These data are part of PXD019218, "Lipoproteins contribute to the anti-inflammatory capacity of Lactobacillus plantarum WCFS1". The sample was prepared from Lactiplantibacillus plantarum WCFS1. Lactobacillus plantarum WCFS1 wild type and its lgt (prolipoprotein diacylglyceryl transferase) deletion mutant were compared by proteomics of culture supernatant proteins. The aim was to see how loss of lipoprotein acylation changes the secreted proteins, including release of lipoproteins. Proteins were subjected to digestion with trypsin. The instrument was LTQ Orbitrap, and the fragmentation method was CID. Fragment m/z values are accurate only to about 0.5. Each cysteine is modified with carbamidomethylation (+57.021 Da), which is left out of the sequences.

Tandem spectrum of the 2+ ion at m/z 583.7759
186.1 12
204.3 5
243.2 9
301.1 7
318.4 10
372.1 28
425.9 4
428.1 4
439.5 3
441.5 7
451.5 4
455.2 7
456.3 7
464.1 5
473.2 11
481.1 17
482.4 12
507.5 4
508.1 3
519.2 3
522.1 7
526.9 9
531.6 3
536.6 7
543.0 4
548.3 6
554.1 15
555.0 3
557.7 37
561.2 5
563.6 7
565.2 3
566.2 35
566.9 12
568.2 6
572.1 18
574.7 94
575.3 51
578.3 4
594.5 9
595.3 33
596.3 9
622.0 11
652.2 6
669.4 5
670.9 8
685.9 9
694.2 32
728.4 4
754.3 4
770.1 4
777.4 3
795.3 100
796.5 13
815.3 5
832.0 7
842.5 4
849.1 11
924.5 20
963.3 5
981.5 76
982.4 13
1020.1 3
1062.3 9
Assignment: NAGETVNYNGK [0.99]
PTMs: none; Share of listed intensity explained: 64%; Backbone bonds with an ion: 8 of 10; Protein: Cell wall hydrolase/muramidase (acm2, F9URD9); Location: 442-452; Cleavage: one end was not made by the enzyme; Residues the ladder does not order: N9-K11
Labelled peaks: 186.1 = b2, 243.2 = b3, 301.1 = y3-17, 318.4 = y3, 372.1 = b4, 455.2 = b5-18, 464.1 = y4-17, 473.2 = b5, 481.1 = y4, 482.4 = y9-18^2, 526.9 = y10^2, 554.1 = b6-18, 555.0 = b6-18 13C, 572.1 = b6, 574.7 = parent-18^2, 578.3 = y5-17, 595.3 = y5, 596.3 = y5 13C, 694.2 = y6, 777.4 = y7-18, 795.3 = y7, 796.5 = y7 13C, 849.1 = b8, 924.5 = y8, 981.5 = y9, 982.4 = y9 13C